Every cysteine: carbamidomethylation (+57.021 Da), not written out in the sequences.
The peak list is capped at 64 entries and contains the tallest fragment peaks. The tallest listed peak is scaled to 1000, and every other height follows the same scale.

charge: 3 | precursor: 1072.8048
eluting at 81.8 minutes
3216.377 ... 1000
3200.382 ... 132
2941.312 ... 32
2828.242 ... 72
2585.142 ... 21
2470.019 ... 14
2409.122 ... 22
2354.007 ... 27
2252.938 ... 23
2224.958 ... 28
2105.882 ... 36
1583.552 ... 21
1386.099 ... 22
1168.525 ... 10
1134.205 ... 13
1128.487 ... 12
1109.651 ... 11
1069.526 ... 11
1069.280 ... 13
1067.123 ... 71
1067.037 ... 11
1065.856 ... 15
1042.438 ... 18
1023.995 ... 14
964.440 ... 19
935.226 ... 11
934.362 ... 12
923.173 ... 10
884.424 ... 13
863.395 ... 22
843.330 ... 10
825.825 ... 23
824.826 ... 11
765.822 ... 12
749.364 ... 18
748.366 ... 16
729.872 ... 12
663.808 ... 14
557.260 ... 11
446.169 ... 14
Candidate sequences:
* DCLGGEDELDETDKAIENTFTDPM(+15.99)SEIR [90%]
Mods: oxidation on M24; Monoisotopic mass: 3215.3758 Da; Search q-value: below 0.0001; Precursor neutral mass: 3215.393 Da
Peak assignments: precursor at 3216.377; y25 at 2828.242; precursor-NH3+++ at 1067.123; b19 at 2105.882; y26 at 2941.312; a20 at 2224.958; b21 at 2354.007; b20 at 2252.938; y7 at 863.395; y24++ at 1386.099; y22 at 2585.142; y8 at 964.440; y6 at 748.366; b4 at 446.169; y11++ at 663.808; y15++ at 884.424; b15++ at 824.826

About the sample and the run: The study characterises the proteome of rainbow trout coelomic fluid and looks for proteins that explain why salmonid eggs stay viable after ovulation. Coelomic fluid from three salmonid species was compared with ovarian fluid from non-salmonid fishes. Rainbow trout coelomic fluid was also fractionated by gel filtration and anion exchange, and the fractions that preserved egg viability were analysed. Digestion: trypsin. Spectra were acquired on timsTOF Pro.